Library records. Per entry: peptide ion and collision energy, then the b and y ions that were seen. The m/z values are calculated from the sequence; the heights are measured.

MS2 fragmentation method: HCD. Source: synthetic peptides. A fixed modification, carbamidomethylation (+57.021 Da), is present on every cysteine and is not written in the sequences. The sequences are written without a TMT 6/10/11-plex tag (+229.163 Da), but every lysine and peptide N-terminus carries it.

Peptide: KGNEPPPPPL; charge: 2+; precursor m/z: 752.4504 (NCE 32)
productMz:229.155; intensity:9; annotation:y(2)
productMz:326.207; intensity:24; annotation:y(3)
productMz:423.260; intensity:23; annotation:y(4)
productMz:492.798; intensity:100; annotation:b(5)^2
productMz:520.313; intensity:13; annotation:y(5)
productMz:541.324; intensity:61; annotation:b(6)^2
productMz:587.428; intensity:3; annotation:b(1)
productMz:589.850; intensity:14; annotation:b(7)^2
productMz:617.366; intensity:8; annotation:y(6)
productMz:638.377; intensity:6; annotation:b(8)^2
productMz:644.450; intensity:1; annotation:b(2)
productMz:758.492; intensity:7; annotation:b(3)
productMz:887.535; intensity:19; annotation:b(4)
productMz:984.588; intensity:12; annotation:b(5)
productMz:1081.641; intensity:3; annotation:b(6)

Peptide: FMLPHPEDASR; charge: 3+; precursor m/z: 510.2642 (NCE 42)
productMz:175.119; intensity:18; annotation:y(1)
productMz:262.151; intensity:3; annotation:y(2)
productMz:333.188; intensity:39; annotation:y(3)
productMz:337.659; intensity:6; annotation:y(6)^2
productMz:377.239; intensity:40; annotation:b(1)
productMz:406.188; intensity:1; annotation:y(7)^2
productMz:428.241; intensity:1; annotation:b(5)^2
productMz:448.215; intensity:21; annotation:y(4)
productMz:508.279; intensity:100; annotation:b(2)
productMz:577.258; intensity:23; annotation:y(5)
productMz:621.363; intensity:84; annotation:b(3)
productMz:674.310; intensity:51; annotation:y(6)
productMz:718.416; intensity:3; annotation:b(4)
productMz:811.369; intensity:3; annotation:y(7)
productMz:855.475; intensity:2; annotation:b(5)
productMz:908.422; intensity:4; annotation:y(8)

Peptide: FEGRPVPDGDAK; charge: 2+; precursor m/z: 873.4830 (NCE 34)
productMz:376.276; intensity:17; annotation:y(1)
productMz:377.239; intensity:8; annotation:b(1)
productMz:447.313; intensity:100; annotation:y(2)
productMz:506.281; intensity:14; annotation:b(2)
productMz:562.340; intensity:2; annotation:y(3)
productMz:563.303; intensity:5; annotation:b(3)
productMz:564.306; intensity:15; annotation:b(8)^2
productMz:592.335; intensity:1; annotation:y(9)^2
productMz:619.361; intensity:66; annotation:y(4)
productMz:620.846; intensity:26; annotation:y(10)^2
productMz:650.330; intensity:15; annotation:b(10)^2
productMz:685.367; intensity:2; annotation:y(11)^2
productMz:719.404; intensity:21; annotation:b(4)
productMz:734.388; intensity:2; annotation:y(5)
productMz:816.457; intensity:2; annotation:b(5)
productMz:831.441; intensity:25; annotation:y(6)
productMz:915.525; intensity:5; annotation:b(6)
productMz:930.509; intensity:1; annotation:y(7)
productMz:1027.562; intensity:16; annotation:y(8)
productMz:1127.605; intensity:51; annotation:b(8)
productMz:1184.626; intensity:2; annotation:b(9)
productMz:1240.685; intensity:3; annotation:y(10)
productMz:1299.653; intensity:31; annotation:b(10)
productMz:1369.727; intensity:1; annotation:y(11)
productMz:1370.690; intensity:3; annotation:b(11)

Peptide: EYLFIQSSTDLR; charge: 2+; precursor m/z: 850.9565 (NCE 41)
productMz:175.119; intensity:36; annotation:y(1)
productMz:288.203; intensity:100; annotation:y(2)
productMz:359.213; intensity:41; annotation:b(1)
productMz:403.230; intensity:2; annotation:y(3)
productMz:522.276; intensity:32; annotation:b(2)
productMz:591.310; intensity:2; annotation:y(5)
productMz:635.360; intensity:36; annotation:b(3)
productMz:678.342; intensity:3; annotation:y(6)
productMz:782.429; intensity:35; annotation:b(4)
productMz:806.400; intensity:4; annotation:y(7)
productMz:895.513; intensity:7; annotation:b(5)
productMz:919.484; intensity:3; annotation:y(8)
productMz:1023.571; intensity:2; annotation:b(6)
productMz:1066.553; intensity:4; annotation:y(9)
productMz:1179.637; intensity:3; annotation:y(10)

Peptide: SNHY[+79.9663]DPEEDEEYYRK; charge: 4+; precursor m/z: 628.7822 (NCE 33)
productMz:284.656; intensity:21; annotation:b(3)^2
productMz:376.276; intensity:19; annotation:y(1)
productMz:406.171; intensity:25; annotation:b(4)^2
productMz:429.755; intensity:6; annotation:y(4)^2
productMz:431.245; intensity:16; annotation:b(2)
productMz:463.684; intensity:100; annotation:b(5)^2
productMz:494.277; intensity:6; annotation:y(5)^2
productMz:529.589; intensity:7; annotation:y(10)^3
productMz:558.798; intensity:13; annotation:y(6)^2
productMz:568.304; intensity:14; annotation:b(3)
productMz:576.732; intensity:4; annotation:b(7)^2
productMz:616.311; intensity:13; annotation:y(7)^2
productMz:680.833; intensity:17; annotation:y(8)^2
productMz:698.766; intensity:3; annotation:b(9)^2
productMz:745.354; intensity:9; annotation:y(9)^2
productMz:793.880; intensity:80; annotation:y(10)^2
productMz:851.394; intensity:15; annotation:y(11)^2
productMz:926.361; intensity:8; annotation:b(5)
productMz:972.909; intensity:3; annotation:y(12)^2

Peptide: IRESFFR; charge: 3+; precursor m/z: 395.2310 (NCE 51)
productMz:175.119; intensity:100; annotation:y(1)
productMz:250.181; intensity:21; annotation:b(2)^2
productMz:314.703; intensity:7; annotation:b(3)^2
productMz:322.187; intensity:31; annotation:y(2)
productMz:343.254; intensity:38; annotation:b(1)
productMz:358.219; intensity:2; annotation:b(4)^2
productMz:469.256; intensity:9; annotation:y(3)
productMz:499.355; intensity:1; annotation:b(2)
productMz:556.288; intensity:12; annotation:y(4)
productMz:685.330; intensity:5; annotation:y(5)

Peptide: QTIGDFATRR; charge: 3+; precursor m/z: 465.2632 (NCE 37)
productMz:120.081; intensity:73; annotation:immonium F
productMz:166.114; intensity:5; annotation:y(2)^2
productMz:175.119; intensity:65; annotation:y(1)
productMz:252.156; intensity:5; annotation:y(4)^2
productMz:325.690; intensity:100; annotation:y(5)^2
productMz:358.229; intensity:46; annotation:b(1)
productMz:383.204; intensity:4; annotation:y(6)^2
productMz:411.714; intensity:5; annotation:y(7)^2
productMz:432.268; intensity:7; annotation:y(3)
productMz:459.276; intensity:72; annotation:b(2)
productMz:468.257; intensity:5; annotation:y(8)^2
productMz:503.305; intensity:7; annotation:y(4)
productMz:518.780; intensity:5; annotation:y(9)^2
productMz:572.361; intensity:15; annotation:b(3)
productMz:610.335; intensity:6; annotation:b(9)^2
productMz:629.382; intensity:16; annotation:b(4)
productMz:650.373; intensity:7; annotation:y(5)
productMz:744.409; intensity:72; annotation:b(5)
productMz:822.422; intensity:6; annotation:y(7)
productMz:891.477; intensity:5; annotation:b(6)
productMz:935.506; intensity:5; annotation:y(8)

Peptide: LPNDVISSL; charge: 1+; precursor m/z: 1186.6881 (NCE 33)
productMz:343.254; intensity:77; annotation:b(1)
productMz:440.307; intensity:3; annotation:b(2)
productMz:554.350; intensity:7; annotation:b(3)
productMz:669.377; intensity:100; annotation:b(4)
productMz:768.445; intensity:46; annotation:b(5)
productMz:844.441; intensity:17; annotation:y(8)
productMz:881.529; intensity:33; annotation:b(6)
productMz:968.561; intensity:12; annotation:b(7)
productMz:1055.593; intensity:7; annotation:b(8)

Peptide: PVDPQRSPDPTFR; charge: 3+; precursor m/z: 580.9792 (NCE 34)
productMz:175.119; intensity:10; annotation:y(1)
productMz:426.291; intensity:4; annotation:b(2)
productMz:461.769; intensity:4; annotation:b(6)^2
productMz:505.285; intensity:1; annotation:b(7)^2
productMz:520.288; intensity:83; annotation:y(4)
productMz:541.318; intensity:98; annotation:b(3)
productMz:600.810; intensity:100; annotation:y(10)^2
productMz:611.325; intensity:45; annotation:b(9)^2
productMz:710.375; intensity:2; annotation:b(11)^2
productMz:732.367; intensity:2; annotation:y(6)
productMz:783.909; intensity:1; annotation:b(12)^2
productMz:819.400; intensity:2; annotation:y(7)

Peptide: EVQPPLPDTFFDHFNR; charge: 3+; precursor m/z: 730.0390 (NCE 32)
productMz:175.119; intensity:3; annotation:y(1)
productMz:287.148; intensity:3; annotation:y(4)^2
productMz:289.162; intensity:3; annotation:y(2)
productMz:359.213; intensity:5; annotation:b(1)
productMz:418.196; intensity:2; annotation:y(6)^2
productMz:436.230; intensity:4; annotation:y(3)
productMz:458.281; intensity:14; annotation:b(2)
productMz:491.730; intensity:2; annotation:y(7)^2
productMz:542.254; intensity:6; annotation:y(8)^2
productMz:573.289; intensity:23; annotation:y(4)
productMz:586.340; intensity:100; annotation:b(3)
productMz:599.767; intensity:2; annotation:y(9)^2
productMz:648.294; intensity:20; annotation:y(10)^2
productMz:683.393; intensity:4; annotation:b(4)
productMz:688.316; intensity:7; annotation:y(5)
productMz:780.445; intensity:1; annotation:b(5)
productMz:801.889; intensity:7; annotation:y(13)^2
productMz:835.385; intensity:11; annotation:y(6)
productMz:893.529; intensity:20; annotation:b(6)
productMz:982.453; intensity:6; annotation:y(7)
productMz:1083.501; intensity:7; annotation:y(8)
productMz:1105.609; intensity:1; annotation:b(8)
productMz:1198.528; intensity:5; annotation:y(9)
productMz:1295.580; intensity:28; annotation:y(10)
productMz:1408.664; intensity:2; annotation:y(11)
productMz:1505.717; intensity:2; annotation:y(12)

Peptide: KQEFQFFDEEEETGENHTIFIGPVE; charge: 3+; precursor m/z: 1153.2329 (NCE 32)
productMz:247.129; intensity:15; annotation:y(2)
productMz:344.182; intensity:97; annotation:y(3)
productMz:401.203; intensity:100; annotation:y(4)
productMz:422.768; intensity:27; annotation:b(3)^2
productMz:514.287; intensity:28; annotation:y(5)
productMz:560.332; intensity:76; annotation:b(5)^2
productMz:587.428; intensity:17; annotation:b(1)
productMz:633.866; intensity:46; annotation:b(6)^2
productMz:661.356; intensity:24; annotation:y(6)
productMz:707.400; intensity:23; annotation:b(7)^2
productMz:764.914; intensity:96; annotation:b(8)^2
productMz:829.435; intensity:49; annotation:b(9)^2
productMz:844.529; intensity:17; annotation:b(3)
productMz:893.956; intensity:65; annotation:b(10)^2
productMz:958.478; intensity:51; annotation:b(11)^2
productMz:1022.999; intensity:54; annotation:b(12)^2
productMz:1119.656; intensity:24; annotation:b(5)
productMz:1166.555; intensity:17; annotation:b(15)^2
productMz:1223.576; intensity:39; annotation:b(16)^2
productMz:1342.630; intensity:15; annotation:b(18)^2

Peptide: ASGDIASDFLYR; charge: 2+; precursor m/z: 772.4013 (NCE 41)
productMz:175.119; intensity:66; annotation:y(1)
productMz:301.207; intensity:26; annotation:b(1)
productMz:338.182; intensity:12; annotation:y(2)
productMz:388.239; intensity:11; annotation:b(2)
productMz:445.261; intensity:5; annotation:b(3)
productMz:451.266; intensity:7; annotation:y(3)
productMz:560.288; intensity:100; annotation:b(4)
productMz:598.335; intensity:94; annotation:y(4)
productMz:673.372; intensity:39; annotation:b(5)
productMz:713.362; intensity:5; annotation:y(5)
productMz:744.409; intensity:18; annotation:b(6)
productMz:800.394; intensity:4; annotation:y(6)
productMz:831.441; intensity:6; annotation:b(7)
productMz:871.431; intensity:8; annotation:y(7)
productMz:946.468; intensity:75; annotation:b(8)
productMz:984.515; intensity:36; annotation:y(8)
productMz:1093.536; intensity:14; annotation:b(9)
productMz:1099.542; intensity:2; annotation:y(9)
productMz:1156.563; intensity:4; annotation:y(10)
productMz:1206.620; intensity:3; annotation:b(10)
productMz:1243.595; intensity:10; annotation:y(11)